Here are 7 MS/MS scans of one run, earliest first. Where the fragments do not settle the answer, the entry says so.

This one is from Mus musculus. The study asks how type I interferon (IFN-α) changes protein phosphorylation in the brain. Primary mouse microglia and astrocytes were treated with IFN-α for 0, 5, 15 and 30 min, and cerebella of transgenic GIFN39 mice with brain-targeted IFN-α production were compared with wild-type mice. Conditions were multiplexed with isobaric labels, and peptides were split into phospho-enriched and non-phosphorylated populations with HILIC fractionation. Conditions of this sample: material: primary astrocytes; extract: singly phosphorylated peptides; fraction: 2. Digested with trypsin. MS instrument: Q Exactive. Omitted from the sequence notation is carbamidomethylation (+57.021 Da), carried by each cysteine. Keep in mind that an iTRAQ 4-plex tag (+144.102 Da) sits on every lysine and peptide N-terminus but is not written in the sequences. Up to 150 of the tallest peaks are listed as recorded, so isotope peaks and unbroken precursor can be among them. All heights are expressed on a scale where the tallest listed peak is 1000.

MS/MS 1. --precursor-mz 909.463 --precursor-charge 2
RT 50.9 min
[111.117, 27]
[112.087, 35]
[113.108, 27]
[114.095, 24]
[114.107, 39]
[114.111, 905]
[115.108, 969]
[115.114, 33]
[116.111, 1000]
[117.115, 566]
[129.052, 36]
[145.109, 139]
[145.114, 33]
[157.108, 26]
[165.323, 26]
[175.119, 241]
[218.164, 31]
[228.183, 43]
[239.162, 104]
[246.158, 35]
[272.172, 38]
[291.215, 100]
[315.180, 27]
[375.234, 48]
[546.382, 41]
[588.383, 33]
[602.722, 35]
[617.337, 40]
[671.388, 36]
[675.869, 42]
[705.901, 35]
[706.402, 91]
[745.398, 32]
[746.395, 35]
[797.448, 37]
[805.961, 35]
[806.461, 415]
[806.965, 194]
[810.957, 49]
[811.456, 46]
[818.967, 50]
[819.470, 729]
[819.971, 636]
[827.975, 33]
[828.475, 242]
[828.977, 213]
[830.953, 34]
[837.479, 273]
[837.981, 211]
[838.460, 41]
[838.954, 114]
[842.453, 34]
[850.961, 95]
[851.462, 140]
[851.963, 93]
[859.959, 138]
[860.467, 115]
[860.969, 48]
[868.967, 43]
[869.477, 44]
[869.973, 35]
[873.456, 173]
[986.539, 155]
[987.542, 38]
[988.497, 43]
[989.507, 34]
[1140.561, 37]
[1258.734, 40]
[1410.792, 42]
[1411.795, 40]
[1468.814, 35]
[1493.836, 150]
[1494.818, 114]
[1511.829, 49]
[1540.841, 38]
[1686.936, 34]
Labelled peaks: {"175.119": "y1", "375.234": "y3", "617.337": "y5", "745.398": "y6", "873.456": "y7", "986.539": "y8", "1258.734": "y9", "246.158": "b1", "157.108": "y1-H2O", "315.180": "b2-H3PO4", "218.164": "a1", "112.087": "R-NH3 immonium", "145.109": "whole tag", "114.107": "reporter ion", "114.111": "reporter ion", "115.108": "reporter ion", "115.114": "reporter ion", "116.111": "reporter ion", "117.115": "reporter ion", "987.542": "y8 isotope"}
Peptide matches: {"TS[Phospho]M[Oxidation]KIQQNQSIR": "95%", "T[Phospho]SM[Oxidation]KIQQNQSIR": "5%"}

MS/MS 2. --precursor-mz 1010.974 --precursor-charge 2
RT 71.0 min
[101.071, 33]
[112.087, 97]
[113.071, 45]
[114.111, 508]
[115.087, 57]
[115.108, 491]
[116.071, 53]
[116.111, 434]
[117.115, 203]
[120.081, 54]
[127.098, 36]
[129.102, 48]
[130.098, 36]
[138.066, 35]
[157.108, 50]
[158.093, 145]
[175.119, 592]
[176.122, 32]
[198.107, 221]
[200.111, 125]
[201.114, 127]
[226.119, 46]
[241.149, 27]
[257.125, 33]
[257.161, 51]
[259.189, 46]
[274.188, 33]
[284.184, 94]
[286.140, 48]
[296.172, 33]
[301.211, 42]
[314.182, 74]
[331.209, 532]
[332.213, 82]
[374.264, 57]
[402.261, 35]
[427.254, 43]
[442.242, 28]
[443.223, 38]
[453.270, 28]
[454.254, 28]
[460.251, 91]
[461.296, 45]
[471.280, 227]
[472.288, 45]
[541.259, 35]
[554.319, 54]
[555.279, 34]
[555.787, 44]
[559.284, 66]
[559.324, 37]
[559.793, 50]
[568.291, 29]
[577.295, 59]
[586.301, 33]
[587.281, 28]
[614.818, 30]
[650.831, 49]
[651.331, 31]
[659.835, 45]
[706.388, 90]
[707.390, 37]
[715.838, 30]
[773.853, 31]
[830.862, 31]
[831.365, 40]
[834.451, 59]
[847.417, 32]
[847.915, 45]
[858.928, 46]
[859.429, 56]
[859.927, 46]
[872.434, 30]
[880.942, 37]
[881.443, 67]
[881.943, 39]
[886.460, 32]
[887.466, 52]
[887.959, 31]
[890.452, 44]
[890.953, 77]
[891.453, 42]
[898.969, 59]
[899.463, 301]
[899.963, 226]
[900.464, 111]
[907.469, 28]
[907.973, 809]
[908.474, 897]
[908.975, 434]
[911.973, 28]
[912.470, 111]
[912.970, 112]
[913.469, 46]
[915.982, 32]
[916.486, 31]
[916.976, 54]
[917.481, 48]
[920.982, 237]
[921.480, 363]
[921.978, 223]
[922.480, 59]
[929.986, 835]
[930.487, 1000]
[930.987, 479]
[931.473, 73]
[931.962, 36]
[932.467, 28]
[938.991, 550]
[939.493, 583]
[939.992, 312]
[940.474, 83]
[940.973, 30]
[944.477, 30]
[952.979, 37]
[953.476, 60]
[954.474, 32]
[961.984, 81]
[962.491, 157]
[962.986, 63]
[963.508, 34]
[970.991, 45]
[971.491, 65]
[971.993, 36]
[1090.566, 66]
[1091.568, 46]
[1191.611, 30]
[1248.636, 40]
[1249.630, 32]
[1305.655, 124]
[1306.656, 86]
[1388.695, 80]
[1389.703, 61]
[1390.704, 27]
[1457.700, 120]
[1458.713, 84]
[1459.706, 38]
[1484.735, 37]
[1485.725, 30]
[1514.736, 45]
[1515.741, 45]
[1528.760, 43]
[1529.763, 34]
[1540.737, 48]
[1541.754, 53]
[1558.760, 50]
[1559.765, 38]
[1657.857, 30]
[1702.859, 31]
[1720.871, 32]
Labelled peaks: {"175.119": "y1", "274.188": "y2", "331.209": "y3", "460.251": "y4", "559.324": "y5", "706.388": "y6", "834.451": "y7", "1090.566": "y9", "1191.611": "y10", "1248.636": "y11", "1305.655": "y12", "301.211": "b1", "402.261": "b2", "157.108": "y1-H2O", "158.093": "y1-NH3", "257.161": "y2-NH3", "314.182": "y3-NH3", "442.242": "y4-H2O", "443.223": "y4-NH3", "1388.695": "y13-CH4SO", "471.280": "b3-H3PO4", "374.264": "a2", "541.259": "a3", "961.984": "precursor-H3PO4++", "286.140": "internal VEG", "101.071": "Q immonium", "112.087": "R-NH3 immonium", "120.081": "F immonium", "114.111": "reporter ion", "115.108": "reporter ion", "116.111": "reporter ion", "117.115": "reporter ion", "176.122": "y1 isotope", "332.213": "y3 isotope", "472.288": "b3-H3PO4 isotope", "707.390": "y6 isotope", "962.491": "precursor-H3PO4++ isotope", "962.986": "precursor-H3PO4++ 2nd isotope", "1091.568": "y9 isotope", "1249.630": "y11 isotope", "1306.656": "y12 isotope", "1389.703": "y13-CH4SO isotope", "1390.704": "y13-CH4SO 2nd isotope"}
Peptide matches: {"RTS[Phospho]M[Oxidation]GGTQQQFVEGVR": "90%", "RT[Phospho]SM[Oxidation]GGTQQQFVEGVR": "5%"}

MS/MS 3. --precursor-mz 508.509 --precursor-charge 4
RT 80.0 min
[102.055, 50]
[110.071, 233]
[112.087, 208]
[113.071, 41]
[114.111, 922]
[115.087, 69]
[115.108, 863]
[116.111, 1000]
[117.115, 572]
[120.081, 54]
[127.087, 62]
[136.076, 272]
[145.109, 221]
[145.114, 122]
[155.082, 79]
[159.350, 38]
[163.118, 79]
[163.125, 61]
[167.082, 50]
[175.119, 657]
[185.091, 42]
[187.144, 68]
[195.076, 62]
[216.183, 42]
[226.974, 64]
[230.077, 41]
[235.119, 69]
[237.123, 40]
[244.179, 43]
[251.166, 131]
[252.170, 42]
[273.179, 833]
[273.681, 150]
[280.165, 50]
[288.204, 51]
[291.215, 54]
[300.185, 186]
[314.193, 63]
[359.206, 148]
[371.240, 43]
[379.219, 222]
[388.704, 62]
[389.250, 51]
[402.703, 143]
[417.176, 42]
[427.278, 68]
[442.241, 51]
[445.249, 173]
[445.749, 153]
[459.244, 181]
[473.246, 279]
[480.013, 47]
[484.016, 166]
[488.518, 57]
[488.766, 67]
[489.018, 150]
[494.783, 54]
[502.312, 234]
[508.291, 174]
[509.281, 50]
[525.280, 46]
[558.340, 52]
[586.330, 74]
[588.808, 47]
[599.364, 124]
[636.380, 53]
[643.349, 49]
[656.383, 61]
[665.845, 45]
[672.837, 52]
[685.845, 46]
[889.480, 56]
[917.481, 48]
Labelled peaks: {"175.119": "y1", "273.179": "y4++", "379.219": "y6++", "672.837": "y10++", "244.179": "b1", "359.206": "b2", "473.246": "b3", "586.330": "b4", "314.193": "y2-NH3", "427.278": "y3-NH3", "643.349": "y5-NH3", "588.808": "b9-H3PO4++", "216.183": "a1", "445.249": "a3", "558.340": "a4", "484.016": "precursor-H3PO4++++", "230.077": "internal DN", "371.240": "internal TLR", "112.087": "R-NH3 immonium", "136.076": "Y immonium", "145.109": "whole tag", "114.111": "reporter ion", "115.108": "reporter ion", "116.111": "reporter ion", "117.115": "reporter ion", "273.681": "y4++ isotope"}
Peptide matches: {"VDNLTYRTS[Phospho]PDTLRR": "75%", "VDNLTYRT[Phospho]SPDTLRR": "10%", "VDNLT[Phospho]YRTSPDTLRR": "10%", "VDNLTY[Phospho]RTSPDTLRR": "5%"}

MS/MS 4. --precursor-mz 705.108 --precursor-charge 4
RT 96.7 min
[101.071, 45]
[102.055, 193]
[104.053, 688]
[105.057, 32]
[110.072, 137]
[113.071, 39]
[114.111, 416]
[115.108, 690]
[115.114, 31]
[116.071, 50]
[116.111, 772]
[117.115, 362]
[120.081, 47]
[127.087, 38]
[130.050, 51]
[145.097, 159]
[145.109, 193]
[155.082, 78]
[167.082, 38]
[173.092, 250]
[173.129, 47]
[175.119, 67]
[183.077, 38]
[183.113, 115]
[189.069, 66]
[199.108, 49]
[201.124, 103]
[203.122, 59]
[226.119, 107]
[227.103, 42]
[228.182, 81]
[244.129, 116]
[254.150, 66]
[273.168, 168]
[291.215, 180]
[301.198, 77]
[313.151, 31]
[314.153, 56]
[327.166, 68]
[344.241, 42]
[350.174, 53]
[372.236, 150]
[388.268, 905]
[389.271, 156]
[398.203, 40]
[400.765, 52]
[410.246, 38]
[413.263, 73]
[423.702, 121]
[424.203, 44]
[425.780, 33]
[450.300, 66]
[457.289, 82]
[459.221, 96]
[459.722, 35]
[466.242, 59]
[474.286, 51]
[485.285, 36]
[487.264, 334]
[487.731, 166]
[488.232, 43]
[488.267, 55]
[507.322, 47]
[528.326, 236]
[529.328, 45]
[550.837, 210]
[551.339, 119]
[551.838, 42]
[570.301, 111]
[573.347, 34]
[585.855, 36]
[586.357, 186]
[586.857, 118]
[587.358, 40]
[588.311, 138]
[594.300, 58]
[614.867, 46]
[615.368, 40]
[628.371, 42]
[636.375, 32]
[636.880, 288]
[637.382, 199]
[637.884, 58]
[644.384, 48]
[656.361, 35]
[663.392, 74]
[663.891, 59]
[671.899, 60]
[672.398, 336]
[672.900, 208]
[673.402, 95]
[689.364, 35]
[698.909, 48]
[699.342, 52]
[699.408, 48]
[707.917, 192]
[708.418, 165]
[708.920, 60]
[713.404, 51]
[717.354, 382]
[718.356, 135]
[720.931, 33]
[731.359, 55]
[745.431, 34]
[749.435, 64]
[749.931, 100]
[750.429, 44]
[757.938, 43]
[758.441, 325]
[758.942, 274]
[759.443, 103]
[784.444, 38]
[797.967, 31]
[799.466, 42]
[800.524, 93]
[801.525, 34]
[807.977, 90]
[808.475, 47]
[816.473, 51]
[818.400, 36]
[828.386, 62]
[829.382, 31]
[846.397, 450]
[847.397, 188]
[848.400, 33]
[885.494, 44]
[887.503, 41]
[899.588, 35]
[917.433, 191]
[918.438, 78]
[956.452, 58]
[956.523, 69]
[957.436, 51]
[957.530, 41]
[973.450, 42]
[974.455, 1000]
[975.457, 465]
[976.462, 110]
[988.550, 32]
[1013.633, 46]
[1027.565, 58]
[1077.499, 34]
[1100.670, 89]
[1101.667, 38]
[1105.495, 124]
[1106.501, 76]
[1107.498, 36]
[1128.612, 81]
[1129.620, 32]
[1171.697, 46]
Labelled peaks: {"291.215": "y1", "388.268": "y2", "273.168": "b1", "372.236": "b2", "487.264": "b3", "588.311": "b4", "717.354": "b5", "846.397": "b6", "917.433": "b7", "974.455": "b8", "1105.495": "b9", "457.289": "y3-H3PO4", "528.326": "y4-H3PO4", "800.524": "y5-H3PO4", "400.765": "y5-H3PO4++", "899.588": "y6-H3PO4", "450.300": "y6-H3PO4++", "1013.633": "y7-H3PO4", "507.322": "y7-H3PO4++", "1100.670": "y8-H3PO4", "550.837": "y8-H3PO4++", "1171.697": "y9-H3PO4", "586.357": "y9-H3PO4++", "636.880": "y10-H3PO4++", "672.398": "y11-H3PO4++", "707.917": "y12-H3PO4++", "758.441": "y13-H3PO4++", "807.977": "y14-H3PO4++", "570.301": "b4-H2O", "699.342": "b5-H2O", "828.386": "b6-H2O", "956.452": "b8-H2O", "957.436": "b8-NH3", "344.241": "a2", "818.400": "a6", "1077.499": "a9", "145.097": "internal TA-CO", "155.082": "internal TA-H2O", "173.092": "internal TA", "173.129": "internal VT-CO", "183.113": "internal VT-H2O", "189.069": "internal GM", "201.124": "internal VT", "226.119": "internal TAA-H2O", "244.129": "internal TAA", "573.347": "internal SNVK", "101.071": "Q immonium", "102.055": "E immonium", "104.053": "M immonium", "145.109": "whole tag", "114.111": "reporter ion", "115.108": "reporter ion", "115.114": "reporter ion", "116.111": "reporter ion", "117.115": "reporter ion", "105.057": "M immonium isotope", "389.271": "y2 isotope", "488.267": "b3 isotope", "529.328": "y4-H3PO4 isotope", "551.339": "y8-H3PO4++ isotope", "551.838": "y8-H3PO4++ 2nd isotope", "586.857": "y9-H3PO4++ isotope", "587.358": "y9-H3PO4++ 2nd isotope", "637.382": "y10-H3PO4++ isotope", "637.884": "y10-H3PO4++ 2nd isotope", "672.900": "y11-H3PO4++ isotope", "673.402": "y11-H3PO4++ 2nd isotope", "708.418": "y12-H3PO4++ isotope", "708.920": "y12-H3PO4++ 2nd isotope", "718.356": "b5 isotope", "758.942": "y13-H3PO4++ isotope", "759.443": "y13-H3PO4++ 2nd isotope", "801.525": "y5-H3PO4 isotope", "808.475": "y14-H3PO4++ isotope", "847.397": "b6 isotope", "848.400": "b6 2nd isotope", "918.438": "b7 isotope", "975.457": "b8 isotope", "976.462": "b8 2nd isotope", "1101.667": "y8-H3PO4 isotope", "1106.501": "b9 isotope", "1107.498": "b9 2nd isotope"}
Peptide matches: {"QVDTEEAGMVTAATASNVKAS[Phospho]PK": "99%"}

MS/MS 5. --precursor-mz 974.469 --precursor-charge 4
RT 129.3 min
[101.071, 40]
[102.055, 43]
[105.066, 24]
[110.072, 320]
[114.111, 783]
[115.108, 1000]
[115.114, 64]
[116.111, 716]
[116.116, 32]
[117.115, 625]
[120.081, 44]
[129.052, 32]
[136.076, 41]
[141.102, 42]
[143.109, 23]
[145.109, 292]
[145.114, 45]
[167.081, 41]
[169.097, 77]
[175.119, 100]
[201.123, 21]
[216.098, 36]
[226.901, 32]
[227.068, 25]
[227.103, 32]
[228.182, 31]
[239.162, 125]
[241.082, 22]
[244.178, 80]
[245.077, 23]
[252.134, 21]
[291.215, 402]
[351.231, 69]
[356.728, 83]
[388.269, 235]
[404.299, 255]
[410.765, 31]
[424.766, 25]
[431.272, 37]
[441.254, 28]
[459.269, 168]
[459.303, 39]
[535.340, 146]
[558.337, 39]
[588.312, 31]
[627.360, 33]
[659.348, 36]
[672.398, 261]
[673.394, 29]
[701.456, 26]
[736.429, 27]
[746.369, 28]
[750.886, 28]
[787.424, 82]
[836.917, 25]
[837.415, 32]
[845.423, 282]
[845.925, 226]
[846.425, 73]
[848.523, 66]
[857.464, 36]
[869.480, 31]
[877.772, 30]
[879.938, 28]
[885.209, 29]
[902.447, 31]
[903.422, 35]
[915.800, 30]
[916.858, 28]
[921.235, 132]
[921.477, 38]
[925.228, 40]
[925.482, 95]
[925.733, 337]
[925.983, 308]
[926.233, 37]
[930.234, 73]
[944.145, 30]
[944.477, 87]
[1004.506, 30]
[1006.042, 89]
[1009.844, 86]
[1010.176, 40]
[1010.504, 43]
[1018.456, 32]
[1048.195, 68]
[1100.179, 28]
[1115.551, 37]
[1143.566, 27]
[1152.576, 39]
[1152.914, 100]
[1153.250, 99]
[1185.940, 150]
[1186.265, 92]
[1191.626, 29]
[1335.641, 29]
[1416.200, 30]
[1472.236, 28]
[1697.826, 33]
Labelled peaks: {"291.215": "y1", "404.299": "y2", "535.340": "y3", "672.398": "y4", "787.424": "y5", "902.447": "y6", "845.423": "y12++", "244.178": "b1", "459.269": "b3", "558.337": "b4", "836.917": "y12-NH3++", "879.938": "y13-H3PO4++", "441.254": "b3-H2O", "627.360": "b5-H3PO4", "869.480": "b7-H3PO4", "857.464": "b13-H3PO4++", "431.272": "a3", "659.348": "internal PRYLE", "101.071": "Q immonium", "102.055": "E immonium", "110.072": "H immonium", "136.076": "Y immonium", "145.109": "whole tag", "114.111": "reporter ion", "115.108": "reporter ion", "115.114": "reporter ion", "116.111": "reporter ion", "116.116": "reporter ion", "117.115": "reporter ion", "837.415": "y12-NH3++ isotope", "845.925": "y12++ isotope", "846.425": "y12++ 2nd isotope"}
Peptide matches: {"VSQVS[Phospho]LESLEKENVQS[Phospho]PRYLEEDDHMIK": "95%"}

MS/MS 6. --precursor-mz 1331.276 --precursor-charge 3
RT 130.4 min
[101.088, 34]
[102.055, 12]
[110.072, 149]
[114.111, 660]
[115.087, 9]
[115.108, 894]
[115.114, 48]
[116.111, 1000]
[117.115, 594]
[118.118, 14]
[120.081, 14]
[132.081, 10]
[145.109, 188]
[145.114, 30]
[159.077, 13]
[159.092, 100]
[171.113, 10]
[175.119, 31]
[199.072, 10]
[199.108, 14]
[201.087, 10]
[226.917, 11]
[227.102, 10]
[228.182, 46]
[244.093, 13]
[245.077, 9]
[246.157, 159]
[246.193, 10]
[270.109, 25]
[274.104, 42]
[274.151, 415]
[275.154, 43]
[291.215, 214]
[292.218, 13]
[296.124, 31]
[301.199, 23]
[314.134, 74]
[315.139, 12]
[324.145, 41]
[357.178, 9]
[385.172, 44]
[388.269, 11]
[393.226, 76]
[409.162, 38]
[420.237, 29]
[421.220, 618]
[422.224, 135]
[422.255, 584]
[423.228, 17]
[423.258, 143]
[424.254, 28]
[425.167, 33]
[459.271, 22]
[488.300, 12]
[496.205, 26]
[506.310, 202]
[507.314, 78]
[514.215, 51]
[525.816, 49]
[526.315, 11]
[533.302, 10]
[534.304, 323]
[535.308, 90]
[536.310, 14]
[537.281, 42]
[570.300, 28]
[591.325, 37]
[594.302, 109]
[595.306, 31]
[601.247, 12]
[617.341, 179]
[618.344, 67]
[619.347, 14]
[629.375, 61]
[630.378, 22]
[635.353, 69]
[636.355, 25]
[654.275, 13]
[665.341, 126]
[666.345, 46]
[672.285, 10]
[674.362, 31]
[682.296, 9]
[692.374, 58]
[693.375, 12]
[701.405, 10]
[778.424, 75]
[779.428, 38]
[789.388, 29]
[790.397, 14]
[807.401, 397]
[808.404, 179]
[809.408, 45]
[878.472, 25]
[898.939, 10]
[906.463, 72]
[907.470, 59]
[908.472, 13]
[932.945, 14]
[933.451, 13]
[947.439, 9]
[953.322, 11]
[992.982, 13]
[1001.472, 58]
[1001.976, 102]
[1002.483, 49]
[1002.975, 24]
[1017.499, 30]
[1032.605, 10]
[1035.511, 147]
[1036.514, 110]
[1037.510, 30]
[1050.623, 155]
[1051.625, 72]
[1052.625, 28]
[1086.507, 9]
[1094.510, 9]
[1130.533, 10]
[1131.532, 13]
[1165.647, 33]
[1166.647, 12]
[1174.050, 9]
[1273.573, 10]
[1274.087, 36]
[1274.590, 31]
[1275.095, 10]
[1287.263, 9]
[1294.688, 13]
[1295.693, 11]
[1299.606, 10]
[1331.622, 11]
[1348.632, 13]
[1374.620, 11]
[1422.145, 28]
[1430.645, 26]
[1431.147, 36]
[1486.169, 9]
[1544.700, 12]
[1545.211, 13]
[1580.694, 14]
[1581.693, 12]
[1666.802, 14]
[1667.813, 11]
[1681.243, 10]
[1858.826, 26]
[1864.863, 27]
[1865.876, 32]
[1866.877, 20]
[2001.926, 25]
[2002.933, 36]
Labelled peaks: {"291.215": "y1", "422.255": "y2", "537.281": "y3", "594.302": "y4", "665.341": "y5", "778.424": "y6", "1050.623": "y7", "525.816": "y7++", "1165.647": "y8", "1294.688": "y9", "274.151": "b1", "421.220": "b2", "534.304": "b3", "635.353": "b4", "692.374": "b5", "807.401": "b6", "906.463": "b7", "1035.511": "b8", "1348.632": "b11", "1032.605": "y7-H2O", "932.945": "y14-H3PO4++", "2001.926": "y15-H3PO4", "1001.472": "y15-H3PO4++", "1094.510": "y16-H3PO4++", "617.341": "b4-H2O", "674.362": "b5-H2O", "789.388": "b6-H2O", "1017.499": "b8-H2O", "246.157": "a1", "393.226": "a2", "506.310": "a3", "878.472": "a7", "159.077": "internal TG", "171.113": "internal PT-CO", "199.108": "internal PT", "201.087": "internal AE", "227.102": "internal EP", "244.093": "internal EN", "245.077": "internal ED", "274.104": "internal TGD", "296.124": "internal PTD-H2O", "314.134": "internal PTD", "324.145": "internal WH", "357.178": "internal LAGD", "385.172": "internal PTDA", "514.215": "internal PTDAE", "601.247": "internal PTDAES", "102.055": "E immonium", "110.072": "H immonium", "120.081": "F immonium", "159.092": "W immonium", "145.109": "whole tag", "114.111": "reporter ion", "115.108": "reporter ion", "115.114": "reporter ion", "116.111": "reporter ion", "117.115": "reporter ion", "118.118": "reporter ion isotope", "275.154": "b1 isotope", "292.218": "y1 isotope", "315.139": "internal PTD isotope", "422.224": "b2 isotope", "423.228": "b2 2nd isotope", "423.258": "y2 isotope", "507.314": "a3 isotope", "526.315": "y7++ isotope", "535.308": "b3 isotope", "536.310": "b3 2nd isotope", "595.306": "y4 isotope", "618.344": "b4-H2O isotope", "619.347": "b4-H2O 2nd isotope", "636.355": "b4 isotope", "666.345": "y5 isotope", "693.375": "b5 isotope", "779.428": "y6 isotope", "790.397": "b6-H2O isotope", "808.404": "b6 isotope", "809.408": "b6 2nd isotope", "907.470": "b7 isotope", "908.472": "b7 2nd isotope", "933.451": "y14-H3PO4++ isotope", "1001.976": "y15-H3PO4++ isotope", "1002.483": "y15-H3PO4++ 2nd isotope", "1036.514": "b8 isotope", "1037.510": "b8 2nd isotope", "1051.625": "y7 isotope", "1052.625": "y7 2nd isotope", "1166.647": "y8 isotope", "1295.693": "y9 isotope", "2002.933": "y15-H3PO4 isotope"}
Peptide matches: {"EFITGDVEPTDAESAWHS[Phospho]ENEEEDKLAGDMK": "90%"}

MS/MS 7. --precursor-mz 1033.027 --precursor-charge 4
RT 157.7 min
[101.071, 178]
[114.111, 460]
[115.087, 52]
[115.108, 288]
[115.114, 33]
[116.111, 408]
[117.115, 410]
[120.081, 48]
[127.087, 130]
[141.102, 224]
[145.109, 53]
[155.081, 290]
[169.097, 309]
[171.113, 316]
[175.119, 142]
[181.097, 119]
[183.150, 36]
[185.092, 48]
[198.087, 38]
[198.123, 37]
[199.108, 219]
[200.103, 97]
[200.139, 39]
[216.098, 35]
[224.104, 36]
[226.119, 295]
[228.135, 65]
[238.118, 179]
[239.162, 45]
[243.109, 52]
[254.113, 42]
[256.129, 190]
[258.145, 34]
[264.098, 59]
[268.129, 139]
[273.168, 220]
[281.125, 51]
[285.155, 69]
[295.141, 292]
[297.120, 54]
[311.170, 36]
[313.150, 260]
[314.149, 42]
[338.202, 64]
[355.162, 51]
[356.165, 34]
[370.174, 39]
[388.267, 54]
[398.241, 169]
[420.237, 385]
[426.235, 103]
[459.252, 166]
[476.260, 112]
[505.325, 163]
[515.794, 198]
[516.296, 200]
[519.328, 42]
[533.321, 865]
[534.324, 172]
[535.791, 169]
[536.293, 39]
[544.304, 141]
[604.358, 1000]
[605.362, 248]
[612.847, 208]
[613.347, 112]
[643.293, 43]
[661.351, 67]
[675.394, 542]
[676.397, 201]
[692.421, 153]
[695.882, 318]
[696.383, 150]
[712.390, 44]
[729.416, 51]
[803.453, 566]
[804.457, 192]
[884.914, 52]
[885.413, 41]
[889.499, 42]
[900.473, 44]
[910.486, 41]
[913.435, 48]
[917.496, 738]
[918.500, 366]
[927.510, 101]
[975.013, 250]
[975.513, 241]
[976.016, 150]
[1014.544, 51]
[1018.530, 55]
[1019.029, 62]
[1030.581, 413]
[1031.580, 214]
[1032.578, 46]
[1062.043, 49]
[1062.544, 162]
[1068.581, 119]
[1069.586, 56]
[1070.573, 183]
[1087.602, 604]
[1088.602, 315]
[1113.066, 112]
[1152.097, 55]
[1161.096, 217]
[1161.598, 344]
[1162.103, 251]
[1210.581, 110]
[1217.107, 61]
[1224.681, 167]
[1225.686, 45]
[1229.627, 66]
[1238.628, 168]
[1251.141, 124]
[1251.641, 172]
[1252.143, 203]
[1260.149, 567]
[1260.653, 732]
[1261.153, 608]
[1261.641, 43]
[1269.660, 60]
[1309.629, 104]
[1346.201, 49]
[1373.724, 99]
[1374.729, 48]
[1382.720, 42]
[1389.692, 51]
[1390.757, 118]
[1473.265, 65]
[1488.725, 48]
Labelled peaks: {"175.119": "y1", "476.260": "y4", "729.416": "y6", "927.510": "y8", "1014.544": "y9", "1224.681": "y11", "612.847": "y11++", "1488.725": "y13", "273.168": "b1", "420.237": "b2", "533.321": "b3", "604.358": "b4", "675.394": "b5", "803.453": "b6", "917.496": "b7", "1030.581": "b8", "1087.602": "b9", "712.390": "y6-NH3", "910.486": "y8-NH3", "1390.757": "y13-H3PO4", "695.882": "y13-H3PO4++", "975.013": "y19-H3PO4++", "1018.530": "y20-H3PO4++", "1062.043": "y21-H3PO4++", "1161.096": "y23-H3PO4++", "1260.149": "y25-H3PO4++", "516.296": "b3-NH3", "900.473": "b7-NH3", "1070.573": "b9-NH3", "1382.720": "b13-NH3", "505.325": "a3", "889.499": "a7", "127.087": "internal GP-CO", "141.102": "internal PA-CO", "155.081": "internal GP", "169.097": "internal PA", "171.113": "internal LG", "181.097": "internal PT-H2O", "185.092": "internal SP", "198.087": "internal ASG-H2O", "199.108": "internal PT", "200.103": "internal AQ", "200.139": "internal NL-CO", "216.098": "internal ASG", "226.119": "internal GPA", "228.135": "internal NL", "238.118": "internal PAS-H2O", "243.109": "internal QN", "256.129": "internal PAS", "258.145": "internal SGL", "285.155": "internal NLG", "313.150": "internal GPAS", "314.149": "internal AQN", "426.235": "internal PASGL", "696.383": "internal PTPRPF", "101.071": "Q immonium", "120.081": "F immonium", "145.109": "whole tag", "114.111": "reporter ion", "115.108": "reporter ion", "115.114": "reporter ion", "116.111": "reporter ion", "117.115": "reporter ion", "534.324": "b3 isotope", "605.362": "b4 isotope", "613.347": "y11++ isotope", "676.397": "b5 isotope", "804.457": "b6 isotope", "918.500": "b7 isotope", "975.513": "y19-H3PO4++ isotope", "976.016": "y19-H3PO4++ 2nd isotope", "1019.029": "y20-H3PO4++ isotope", "1031.580": "b8 isotope", "1032.578": "b8 2nd isotope", "1088.602": "b9 isotope", "1161.598": "y23-H3PO4++ isotope", "1162.103": "y23-H3PO4++ 2nd isotope", "1225.686": "y11 isotope", "1260.653": "y25-H3PO4++ isotope", "1261.153": "y25-H3PO4++ 2nd isotope"}
Peptide matches: {"QFIAAQNLGPASGLPTPTSSPSSSSLPS[Phospho]PLSPTPRPFGR": "99%"}